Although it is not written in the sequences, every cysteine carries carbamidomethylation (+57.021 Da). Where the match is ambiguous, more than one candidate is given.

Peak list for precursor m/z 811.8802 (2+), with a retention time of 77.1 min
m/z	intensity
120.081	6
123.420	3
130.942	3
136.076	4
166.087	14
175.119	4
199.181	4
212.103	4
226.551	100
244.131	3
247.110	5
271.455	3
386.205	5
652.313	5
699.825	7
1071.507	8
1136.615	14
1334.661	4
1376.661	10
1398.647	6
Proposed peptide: VM[+15.9949]TGFGFVEFESTR
Match probability: 60%
Annotation:
m/z 175.119: y(1)
m/z 1071.507: y(9)
m/z 1376.661: y(12)
m/z 247.110: b(2)
m/z 120.081: imm F

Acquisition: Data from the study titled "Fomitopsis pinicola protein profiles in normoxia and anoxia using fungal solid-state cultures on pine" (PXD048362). The sample was prepared from Fomitopsis pinicola. Digest: trypsin. MS/MS acquired on Orbitrap Exploris 480.